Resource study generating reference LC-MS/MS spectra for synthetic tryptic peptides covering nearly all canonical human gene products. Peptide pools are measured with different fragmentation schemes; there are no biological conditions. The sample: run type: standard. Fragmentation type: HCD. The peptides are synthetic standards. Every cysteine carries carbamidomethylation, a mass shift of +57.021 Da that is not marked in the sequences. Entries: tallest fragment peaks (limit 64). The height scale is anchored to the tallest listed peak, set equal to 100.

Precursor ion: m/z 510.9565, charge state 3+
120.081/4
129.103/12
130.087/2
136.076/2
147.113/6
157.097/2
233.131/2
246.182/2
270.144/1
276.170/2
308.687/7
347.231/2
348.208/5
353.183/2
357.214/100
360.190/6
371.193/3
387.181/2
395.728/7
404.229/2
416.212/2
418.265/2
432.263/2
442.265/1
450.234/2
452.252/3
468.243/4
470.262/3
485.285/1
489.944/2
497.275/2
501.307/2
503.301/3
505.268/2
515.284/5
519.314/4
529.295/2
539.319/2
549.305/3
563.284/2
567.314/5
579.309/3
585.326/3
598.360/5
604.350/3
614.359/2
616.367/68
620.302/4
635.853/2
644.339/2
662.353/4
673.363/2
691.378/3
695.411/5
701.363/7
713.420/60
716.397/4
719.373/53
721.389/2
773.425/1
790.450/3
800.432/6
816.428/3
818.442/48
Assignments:
y1 +K	147.113
y2 +V	246.182
y3 +T	347.231
y4 +A	418.265
y5 +T	519.314
y6 +P	616.367
y6^2	308.687
y7 +P	713.420
y7^2	357.214
y14^2	716.397
b2 +VG	157.097
b4 +FK	432.263
b5 +A	503.301
b6 +T	604.350
b7 +D	719.373
b7^2	360.190
b8 +V	818.442
y1-NH3	130.087
y5-H2O	501.307
y6-H2O	598.360
y7-H2O	695.411
y7-H2O^2	348.208
b5-H2O	485.285
b7-H2O	701.363
b8-H2O	800.432
a2	129.103
a3	276.170
a7	691.378
a8	790.450
internal-PTA	270.144
internal-PTAT	371.193
internal-GFKA	404.229
internal-KATD	416.212
internal-PPTAT	468.243
internal-PTATV	470.262
internal-PPTATV	567.314
imm. F	120.081
Leading candidate: VGFKATDVPPTATVK (99%)
Modifications: none; Molecular formula: C70H115N17O21; Precursor error: +1.5 ppm; Explained intensity: 87%; Neutral mass: 1529.848 Da